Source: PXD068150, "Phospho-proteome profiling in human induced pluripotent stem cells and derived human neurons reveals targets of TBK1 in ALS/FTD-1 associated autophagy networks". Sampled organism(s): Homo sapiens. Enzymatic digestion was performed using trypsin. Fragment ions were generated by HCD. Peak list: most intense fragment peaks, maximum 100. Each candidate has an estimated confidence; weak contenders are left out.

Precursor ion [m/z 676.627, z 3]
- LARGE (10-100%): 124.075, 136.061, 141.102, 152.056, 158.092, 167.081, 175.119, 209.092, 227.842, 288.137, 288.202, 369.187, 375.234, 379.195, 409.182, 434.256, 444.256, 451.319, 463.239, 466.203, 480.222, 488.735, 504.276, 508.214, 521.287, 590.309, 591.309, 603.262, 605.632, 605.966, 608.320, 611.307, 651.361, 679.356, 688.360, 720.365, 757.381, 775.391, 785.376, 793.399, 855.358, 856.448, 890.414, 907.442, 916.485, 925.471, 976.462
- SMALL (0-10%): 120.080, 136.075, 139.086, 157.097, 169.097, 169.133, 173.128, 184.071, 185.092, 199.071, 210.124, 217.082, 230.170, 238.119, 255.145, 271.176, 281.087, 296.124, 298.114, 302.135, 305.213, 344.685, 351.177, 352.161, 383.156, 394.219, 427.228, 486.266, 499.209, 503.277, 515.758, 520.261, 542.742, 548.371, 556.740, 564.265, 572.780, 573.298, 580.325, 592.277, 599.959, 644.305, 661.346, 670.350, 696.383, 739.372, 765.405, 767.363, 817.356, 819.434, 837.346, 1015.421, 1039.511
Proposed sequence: [+304.2071]-ESSANNS[+79.9663]VS[+79.9663]PSESLR - confident
Modifications: a TMTpro tag on the N-terminus, phosphorylation on S7 and phosphorylation on S9
Formula: C69[13C]7H129N21[15N]2O37P2
Bond coverage: 13 of 14
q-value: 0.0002
Protein match: Transducin-like enhancer protein 3 (TLE3, Q04726)
Protein positions: 195-209
Measured neutral mass: 2026.859 Da
Explained peaks: 175.119 y1; 288.202 y2; 375.234 y3; 504.276 y4; 591.309 y5; 688.360 y6; 344.685 y6 2+; 855.358 y7; 434.256 b1; 521.287 b2; 608.320 b3; 679.356 b4; 793.399 b5; 907.442 b6; 158.092 y1-NH3; 271.176 y2-NH3; 486.266 y4-H2O; 573.298 y5-H2O; 670.350 y6-H2O; 757.381 y7-H3PO4; 837.346 y7-H2O; 379.195 y7-H3PO4 2+; 856.448 y8-H3PO4; 503.277 b2-H2O; 590.309 b3-H2O; 661.346 b4-H2O; 775.391 b5-H2O; 890.414 b6-NH3; 976.462 b7-H3PO4; 580.325 a3; 651.361 a4; 765.405 a5; 157.097 internal PS-CO; 167.081 internal PS-H2O; 185.092 internal PS; 199.071 internal SE-H2O; 217.082 internal SE; 305.213 cleaved tag